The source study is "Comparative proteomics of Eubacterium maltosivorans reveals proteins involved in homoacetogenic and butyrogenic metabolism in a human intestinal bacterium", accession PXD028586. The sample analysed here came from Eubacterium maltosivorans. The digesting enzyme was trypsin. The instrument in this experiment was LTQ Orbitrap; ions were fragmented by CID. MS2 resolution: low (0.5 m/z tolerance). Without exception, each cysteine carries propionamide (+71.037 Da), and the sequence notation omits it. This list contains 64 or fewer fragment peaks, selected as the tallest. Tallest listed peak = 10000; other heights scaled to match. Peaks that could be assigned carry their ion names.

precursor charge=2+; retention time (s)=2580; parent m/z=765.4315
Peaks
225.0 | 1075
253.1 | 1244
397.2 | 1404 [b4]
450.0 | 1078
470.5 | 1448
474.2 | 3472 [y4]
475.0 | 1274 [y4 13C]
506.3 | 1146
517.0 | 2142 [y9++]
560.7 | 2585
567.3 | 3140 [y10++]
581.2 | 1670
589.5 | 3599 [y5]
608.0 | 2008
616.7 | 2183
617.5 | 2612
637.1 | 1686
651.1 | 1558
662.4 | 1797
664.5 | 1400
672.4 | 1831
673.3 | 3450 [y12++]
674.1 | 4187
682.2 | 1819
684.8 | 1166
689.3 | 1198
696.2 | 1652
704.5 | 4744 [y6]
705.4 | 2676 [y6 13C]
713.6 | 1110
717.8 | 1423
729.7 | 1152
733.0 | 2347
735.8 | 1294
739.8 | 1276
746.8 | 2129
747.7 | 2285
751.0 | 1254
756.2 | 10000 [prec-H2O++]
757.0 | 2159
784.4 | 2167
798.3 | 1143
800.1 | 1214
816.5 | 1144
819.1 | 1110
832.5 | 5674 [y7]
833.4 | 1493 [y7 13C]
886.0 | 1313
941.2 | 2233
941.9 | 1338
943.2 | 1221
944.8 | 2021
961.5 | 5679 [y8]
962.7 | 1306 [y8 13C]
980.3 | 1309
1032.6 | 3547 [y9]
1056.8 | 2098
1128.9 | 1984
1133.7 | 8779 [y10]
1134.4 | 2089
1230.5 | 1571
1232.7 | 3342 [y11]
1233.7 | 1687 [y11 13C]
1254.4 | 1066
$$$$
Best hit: ALIVTAEKDDTVVR [0.99]
Bond coverage: 9 of 13; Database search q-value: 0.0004; Source protein: Large ribosomal subunit protein uL4 (rplD, A0A4P9C855); Protein's organism: Eubacterium maltosivorans; Measured neutral mass: 1528.848 Da